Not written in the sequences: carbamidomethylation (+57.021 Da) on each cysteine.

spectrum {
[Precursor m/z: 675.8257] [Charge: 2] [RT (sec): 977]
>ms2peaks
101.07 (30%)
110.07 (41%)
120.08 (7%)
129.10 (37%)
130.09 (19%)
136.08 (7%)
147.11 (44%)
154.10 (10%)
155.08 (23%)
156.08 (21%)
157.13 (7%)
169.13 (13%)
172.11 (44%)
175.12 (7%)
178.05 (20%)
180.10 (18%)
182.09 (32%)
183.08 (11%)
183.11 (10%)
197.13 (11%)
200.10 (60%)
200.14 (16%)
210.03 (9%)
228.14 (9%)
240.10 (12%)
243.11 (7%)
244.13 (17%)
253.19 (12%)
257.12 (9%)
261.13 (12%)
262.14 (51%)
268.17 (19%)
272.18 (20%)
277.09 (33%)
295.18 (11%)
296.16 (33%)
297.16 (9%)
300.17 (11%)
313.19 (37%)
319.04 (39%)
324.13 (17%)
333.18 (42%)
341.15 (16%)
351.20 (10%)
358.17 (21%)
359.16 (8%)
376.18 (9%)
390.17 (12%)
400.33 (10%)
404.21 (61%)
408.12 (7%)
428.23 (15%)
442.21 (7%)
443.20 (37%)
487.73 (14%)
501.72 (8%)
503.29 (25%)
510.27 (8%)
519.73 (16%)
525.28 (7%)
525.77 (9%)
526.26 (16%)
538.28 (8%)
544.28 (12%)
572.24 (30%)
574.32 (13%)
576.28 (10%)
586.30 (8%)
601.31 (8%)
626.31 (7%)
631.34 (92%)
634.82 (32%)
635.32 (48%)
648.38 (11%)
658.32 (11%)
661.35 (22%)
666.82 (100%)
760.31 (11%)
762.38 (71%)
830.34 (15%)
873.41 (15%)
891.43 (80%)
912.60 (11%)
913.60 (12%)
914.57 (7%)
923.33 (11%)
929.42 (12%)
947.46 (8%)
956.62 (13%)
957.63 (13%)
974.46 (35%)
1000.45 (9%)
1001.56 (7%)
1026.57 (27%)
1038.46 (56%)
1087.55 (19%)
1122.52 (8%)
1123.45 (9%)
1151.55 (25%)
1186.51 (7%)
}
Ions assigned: 666.82 parent-H2O²⁺, 631.34 y7, 891.43 y9, 762.38 y8, 404.21 y4, 200.10 b2, 1038.46 y10, 262.14 y2, 147.11 y1, 172.11 a2, 333.18 y3, 443.20 b4-NH3, 129.10 y1-H2O, 313.19 b3, 974.46 y10-CH4SO, 296.16 b3-NH3, 277.09 int(M[Oxidation]E), 182.09 b2-H2O, 101.07 a1, 572.24 b5-NH3, 503.29 y5, 1151.55 y11, 130.09 y1-NH3, 1087.55 y11-CH4SO, 244.13 y2-H2O, 519.73 y10²⁺, 873.41 y9-H2O, 487.73 y10-CH4SO²⁺, 574.32 y6, 390.17 int(IM[Oxidation]E), 544.28 y11-CH4SO²⁺, 929.42 b9-H2O, 261.13 int(IM[Oxidation]), 295.18 b3-H2O, 183.08 b2-NH3, 576.28 y11²⁺, 228.14 int(GAV), 1000.45 b10-H2O, 408.12 int(M[Oxidation]EM), 442.21 b4-H2O
Peptide matches:
* QAIM[Oxidation]EMGAVAADK - 0.99
Precursor mass error: +3.6 ppm; Intensity explained: 61%; Bond coverage: 11 of 12; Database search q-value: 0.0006; From protein: BAG family molecular chaperone regulator 3 (BAG3, O95817); Protein positions: 522-534

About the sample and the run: Origin (species): Homo sapiens. Experimental condition: strain: HEK293; material: cells; genotype: BAG3-FLAG + CaMKIIδ(D-S)-Myc overexpression; extract: anti-FLAG immunoprecipitate, BAG3 gel band, trypsin digest. The proteins were cleaved with trypsin. Precursors were fragmented using HCD; instrument: Q Exactive.